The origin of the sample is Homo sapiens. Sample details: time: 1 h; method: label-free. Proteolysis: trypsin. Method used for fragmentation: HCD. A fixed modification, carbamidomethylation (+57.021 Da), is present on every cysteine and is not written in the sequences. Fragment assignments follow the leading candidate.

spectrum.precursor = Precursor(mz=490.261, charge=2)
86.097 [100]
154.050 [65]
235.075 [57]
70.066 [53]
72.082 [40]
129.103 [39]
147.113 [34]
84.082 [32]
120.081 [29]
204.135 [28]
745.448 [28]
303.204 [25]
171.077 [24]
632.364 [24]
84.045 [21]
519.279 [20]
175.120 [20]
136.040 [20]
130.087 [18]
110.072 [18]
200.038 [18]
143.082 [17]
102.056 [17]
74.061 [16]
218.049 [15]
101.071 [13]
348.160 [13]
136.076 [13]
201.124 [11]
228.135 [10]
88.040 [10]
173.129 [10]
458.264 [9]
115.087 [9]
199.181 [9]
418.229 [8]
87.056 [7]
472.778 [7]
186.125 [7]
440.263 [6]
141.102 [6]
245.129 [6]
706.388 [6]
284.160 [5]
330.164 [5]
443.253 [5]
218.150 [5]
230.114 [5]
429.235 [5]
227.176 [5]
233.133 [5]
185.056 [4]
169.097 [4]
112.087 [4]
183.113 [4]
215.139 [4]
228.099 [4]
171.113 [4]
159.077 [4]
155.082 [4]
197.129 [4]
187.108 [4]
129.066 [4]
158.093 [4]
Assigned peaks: y1 +K at 147.113 | y2 +G at 204.135 | y3 +V at 303.204 | y4 +D at 418.229 | y5 +T at 519.279 | y6 +L at 632.364 | y7 +I at 745.448 | b2 +SM[+15.9949] at 235.075 | b3 +I at 348.160 | y1-H2O at 129.103 | y1-NH3 at 130.087 | y2-H2O at 186.125 | y2-NH3 at 187.108 | b2-CH4SO at 171.077 | b3-CH4SO at 284.160 | p-CH4SO++ at 458.264 | int LTD at 330.164 | int LTDV at 429.235 | int ILTD at 443.253 | immonium V at 72.082 | immonium T at 74.061 | immonium K-NH3 at 84.082 | immonium L/I at 86.097 | immonium D at 88.040
Rank 1: SM[+15.9949]ILTDVGK, confident
Modified residues: oxidation on M2; Monoisotopic mass: 978.5056 Da; Explained intensity: 54%; Taxon: Homo sapiens; Precursor neutral mass: 978.507 Da